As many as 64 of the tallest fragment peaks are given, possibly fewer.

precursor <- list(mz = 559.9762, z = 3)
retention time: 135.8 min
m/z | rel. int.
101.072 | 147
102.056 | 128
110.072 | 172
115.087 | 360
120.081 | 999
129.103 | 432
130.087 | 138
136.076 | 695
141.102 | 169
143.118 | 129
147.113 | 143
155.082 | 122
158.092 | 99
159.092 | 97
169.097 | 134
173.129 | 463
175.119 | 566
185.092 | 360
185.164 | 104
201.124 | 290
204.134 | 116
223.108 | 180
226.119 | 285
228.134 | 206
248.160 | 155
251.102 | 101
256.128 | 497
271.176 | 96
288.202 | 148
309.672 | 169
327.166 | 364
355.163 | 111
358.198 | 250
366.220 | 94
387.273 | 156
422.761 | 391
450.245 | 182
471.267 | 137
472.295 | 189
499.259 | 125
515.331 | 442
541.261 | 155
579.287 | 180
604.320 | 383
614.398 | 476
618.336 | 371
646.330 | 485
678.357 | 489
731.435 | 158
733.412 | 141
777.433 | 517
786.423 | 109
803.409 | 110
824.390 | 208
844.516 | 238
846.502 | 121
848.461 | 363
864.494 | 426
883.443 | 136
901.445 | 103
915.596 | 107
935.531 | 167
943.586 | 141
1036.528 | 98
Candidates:
* GDRGLFPASYVQVIR (confidence 99%)
Modified residues: none | Chemical formula: C76H120N22O21 | Bond coverage: 10 of 14
Ions assigned: 120.081 Imm-F, 136.076 Imm-Y, 175.119 y1, 256.128 int(PAS), 646.330 b6, 614.398 y5, 515.331 y4, 864.494 y7, 618.336 a6, 935.531 y8, 387.273 y3, 288.202 y2, 101.072 Imm-Q, 471.267 a5, 883.443 b9-H2O, 499.259 b5, 901.445 b9, 158.092 y1-NH3, 271.176 y2-NH3

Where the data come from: In terms of species, the sample is from Homo sapiens. Experimental condition: material: fibroblast cells; treatment: interleukin 1-beta; extract: nuclear protein fraction; method: data-dependent LC-MS/MS, Q Exactive, label-free. Digestion enzyme: trypsin. The data were collected using HCD fragmentation.